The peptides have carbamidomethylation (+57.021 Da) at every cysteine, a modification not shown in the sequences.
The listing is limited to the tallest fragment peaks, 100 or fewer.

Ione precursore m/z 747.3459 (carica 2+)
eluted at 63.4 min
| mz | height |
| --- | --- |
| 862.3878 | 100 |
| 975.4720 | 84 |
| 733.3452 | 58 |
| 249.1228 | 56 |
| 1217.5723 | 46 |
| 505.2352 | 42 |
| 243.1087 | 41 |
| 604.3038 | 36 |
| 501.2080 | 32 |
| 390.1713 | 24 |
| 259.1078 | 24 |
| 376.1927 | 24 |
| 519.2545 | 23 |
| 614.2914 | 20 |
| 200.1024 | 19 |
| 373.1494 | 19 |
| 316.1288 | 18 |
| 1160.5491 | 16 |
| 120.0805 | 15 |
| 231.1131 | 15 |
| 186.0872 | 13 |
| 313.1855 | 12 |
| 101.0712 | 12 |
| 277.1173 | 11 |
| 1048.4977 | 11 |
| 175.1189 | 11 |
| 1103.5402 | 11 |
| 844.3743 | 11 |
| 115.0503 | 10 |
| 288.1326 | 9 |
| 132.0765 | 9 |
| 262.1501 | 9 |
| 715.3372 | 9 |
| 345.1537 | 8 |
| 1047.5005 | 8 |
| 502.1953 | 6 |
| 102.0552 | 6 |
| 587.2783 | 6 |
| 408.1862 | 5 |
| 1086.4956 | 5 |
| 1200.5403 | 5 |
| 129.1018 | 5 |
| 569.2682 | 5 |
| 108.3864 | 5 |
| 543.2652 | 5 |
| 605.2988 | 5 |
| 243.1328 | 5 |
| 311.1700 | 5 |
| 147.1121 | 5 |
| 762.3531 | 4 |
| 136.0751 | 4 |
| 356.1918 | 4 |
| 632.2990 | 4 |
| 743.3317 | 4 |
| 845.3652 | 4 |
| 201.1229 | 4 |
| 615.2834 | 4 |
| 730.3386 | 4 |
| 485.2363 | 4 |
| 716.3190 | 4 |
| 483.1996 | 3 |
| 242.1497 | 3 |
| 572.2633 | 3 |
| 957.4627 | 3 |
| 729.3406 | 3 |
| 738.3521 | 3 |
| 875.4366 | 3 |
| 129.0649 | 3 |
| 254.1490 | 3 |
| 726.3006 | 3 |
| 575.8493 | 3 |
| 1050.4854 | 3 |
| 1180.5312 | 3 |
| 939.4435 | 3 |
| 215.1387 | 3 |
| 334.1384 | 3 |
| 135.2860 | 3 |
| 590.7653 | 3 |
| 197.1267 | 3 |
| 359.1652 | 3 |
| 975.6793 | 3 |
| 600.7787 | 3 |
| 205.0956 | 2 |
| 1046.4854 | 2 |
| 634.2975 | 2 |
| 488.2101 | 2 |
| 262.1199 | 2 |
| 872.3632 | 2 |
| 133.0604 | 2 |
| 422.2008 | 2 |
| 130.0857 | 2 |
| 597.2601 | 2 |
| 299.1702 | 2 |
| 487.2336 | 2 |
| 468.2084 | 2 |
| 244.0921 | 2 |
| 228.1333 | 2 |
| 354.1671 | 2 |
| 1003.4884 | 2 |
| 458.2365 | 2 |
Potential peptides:
* EFGGQLEEVENSR (99%)
Modifications: none; Molecular formula: C62H96N18O25; Calculated monoisotopic mass: 1492.6794 Da; Matched intensity: 74%; Bond coverage: 10 of 12; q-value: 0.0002; Measured neutral mass: 1492.677 Da
Marked peaks:
mz,ion
101.0712,immonium Q
102.0552,a1
115.0503,internal GG
120.0805,immonium F
175.1189,y1
186.0872,internal GQ
205.0956,internal FG
215.1387,internal LE-CO
242.1497,internal QL
243.1087,internal GGQ
243.1328,internal LE
244.0921,internal EN
249.1228,a2
259.1078,b2-H2O
262.1199,internal FGG
262.1501,y2
277.1173,b2
299.1702,internal GQL
316.1288,b3-H2O
334.1384,b3
356.1918,internal GGQL
359.1652,y3-NH3
373.1494,b4-H2O
376.1927,y3
488.2101,y4-NH3
501.2080,b5-H2O
502.1953,b5-NH3
505.2352,y4
543.2652,y9-H2O^2+
572.2633,y10-NH3^2+
587.2783,y5-NH3
600.7787,y11-NH3^2+
604.3038,y5
614.2914,b6-H2O
632.2990,b6
715.3372,y6-H2O
716.3190,y6-NH3
733.3452,y6
743.3317,b7-H2O
844.3743,y7-H2O
845.3652,y7-NH3
862.3878,y7
957.4627,y8-H2O
975.4720,y8
1086.4956,y9-NH3
1160.5491,y10
1200.5403,y11-NH3
1217.5723,y11

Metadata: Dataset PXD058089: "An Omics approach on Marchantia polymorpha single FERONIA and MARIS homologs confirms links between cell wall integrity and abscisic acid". The analysed material came from Marchantia polymorpha. Recorded for this sample: run type: fraction series; material: thallus with rhizoids; pooled conditions: Tak-1, Tak-2, Mpfer-1, Mpmri-1; extract: strong cation exchange fractionation; fraction: SCX fraction 5. Cleavage enzyme: trypsin. Instrument: Q Exactive Plus; fragmentation: HCD.